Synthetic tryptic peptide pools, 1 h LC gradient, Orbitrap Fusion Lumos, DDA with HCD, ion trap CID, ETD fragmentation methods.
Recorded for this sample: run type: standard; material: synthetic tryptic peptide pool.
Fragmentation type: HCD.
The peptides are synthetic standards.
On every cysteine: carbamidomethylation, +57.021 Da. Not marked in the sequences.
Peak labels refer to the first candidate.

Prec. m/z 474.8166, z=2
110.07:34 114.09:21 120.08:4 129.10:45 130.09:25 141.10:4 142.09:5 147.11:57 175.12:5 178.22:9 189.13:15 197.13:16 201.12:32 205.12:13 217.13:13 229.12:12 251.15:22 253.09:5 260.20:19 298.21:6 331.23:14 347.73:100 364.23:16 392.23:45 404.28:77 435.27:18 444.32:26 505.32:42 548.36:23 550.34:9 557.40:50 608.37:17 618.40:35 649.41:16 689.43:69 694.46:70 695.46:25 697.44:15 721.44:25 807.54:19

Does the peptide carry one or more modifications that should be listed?
Yes, list acetylation on the N-terminus.

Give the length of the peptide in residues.
8 residues in total.

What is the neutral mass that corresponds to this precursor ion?
(m/z − 1.00728) × 2 = 947.619 Da.

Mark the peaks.
ion	m/z
y1 +K	147.11
y2 +L	260.20
y3 +A	331.23
y4 +L	444.32
y5 +L	557.40
y6 +H	694.46
y6++	347.73
y7 +I	807.54
y7++	404.28
b1 +(+42.01)-V	142.09
b3 +IH	392.23
b4 +L	505.32
b5 +L	618.40
b6 +A	689.43
y1-H2O	129.10
y1-NH3	130.09
a1	114.09
a3	364.23
internal IH	251.15
internal LLA	298.21
internal HLLA	435.27
immonium H	110.07

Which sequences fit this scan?
#1 (+42.01)-VIHLLALK (90%)

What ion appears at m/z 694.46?
For m/z 694.46, the assignment is y6: the last 6 residues (HLLALK), charge 1+.

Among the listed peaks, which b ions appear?
b1, b3, b4, b5 and b6.